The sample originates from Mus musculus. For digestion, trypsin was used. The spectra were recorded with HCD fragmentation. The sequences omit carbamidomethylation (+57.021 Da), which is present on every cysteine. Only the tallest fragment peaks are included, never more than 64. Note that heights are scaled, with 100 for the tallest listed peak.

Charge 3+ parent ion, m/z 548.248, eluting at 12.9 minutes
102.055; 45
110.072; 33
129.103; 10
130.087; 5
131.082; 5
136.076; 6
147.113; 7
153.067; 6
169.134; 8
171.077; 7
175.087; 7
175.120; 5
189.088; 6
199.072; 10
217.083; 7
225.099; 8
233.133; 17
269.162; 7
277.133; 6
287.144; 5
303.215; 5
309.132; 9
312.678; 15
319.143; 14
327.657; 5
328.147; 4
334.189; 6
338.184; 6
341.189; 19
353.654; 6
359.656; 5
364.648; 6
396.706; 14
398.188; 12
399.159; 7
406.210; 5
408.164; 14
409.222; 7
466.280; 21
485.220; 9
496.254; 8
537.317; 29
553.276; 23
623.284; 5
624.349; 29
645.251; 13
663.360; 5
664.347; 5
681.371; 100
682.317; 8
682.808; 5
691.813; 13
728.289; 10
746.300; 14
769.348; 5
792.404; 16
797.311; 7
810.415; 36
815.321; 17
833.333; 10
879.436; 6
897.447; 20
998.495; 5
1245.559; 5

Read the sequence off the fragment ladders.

The 3+ precursor at m/z 548.248 corresponds to a neutral mass of 1641.722 Da.

Reading the y ions from the C-terminus, with water plus a proton (19.018) as the start:
y1 147.113: +128.095 = K
y2 303.215: +156.102 = R
y3 466.280: +163.065 = Y
y4 537.317: +71.037 = A
y5 624.349: +87.032 = S
y6 681.371: +57.022 = G
y7 810.415: +129.044 = E
y8 897.447: +87.032 = S
y9 998.495: +101.048 = T
y11 1245.559: +247.064 = possibly C(+57.02) + S (order not shown)
Remainder from the last y ion to MH+: 397.17 = an unread stretch

b series, N-terminal end first, starting from the mass of a proton (1.007):
b? 398.188: +397.181 = an unread stretch
b? 485.220: +87.032 = S
b? 645.251: +160.031 = C(+57.02)
b? 746.300: +101.049 = T
b? 833.333: +87.033 = S

From these steps alone: <397.181>SCTSEGSAYRK.

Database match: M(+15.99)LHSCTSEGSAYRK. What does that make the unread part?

The gap of 397.181 is M(+15.99)LH, calculated 397.178.
Total: 1641.724 Da calculated, 1641.722 Da from the precursor.

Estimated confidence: very strong
Annotation: immonium E at 102.055, immonium H at 110.072, y1-H2O+ at 129.103, y1-NH3+ at 130.087, immonium Y at 136.076, y1+ at 147.113, internal TS-H2O at 171.077, internal TS at 189.088, internal SE-H2O at 199.072, internal SE at 217.083, internal HS at 225.099, a2+ at 233.133, y4++ at 269.162, y2+ at 303.215, y5++ at 312.678, b3-CH4SO+ at 334.189, internal LHS at 338.184, y6++ at 341.189, b6-H2O++ at 364.648, y7-H2O++ at 396.706, b3+ at 398.188, b7-H2O++ at 408.164, y3+ at 466.280, b4+ at 485.220, y4+ at 537.317, y11++ at 623.284, y5+ at 624.349, b5+ at 645.251, y6-H2O+ at 663.360, y6-NH3+ at 664.347, y6+ at 681.371, y12-H2O++ at 682.808, y12++ at 691.813, b6-H2O+ at 728.289, b6+ at 746.300, y7-H2O+ at 792.404, y7+ at 810.415, b7-H2O+ at 815.321, b7+ at 833.333, y8-H2O+ at 879.436, y8+ at 897.447, y9+ at 998.495, y11+ at 1245.559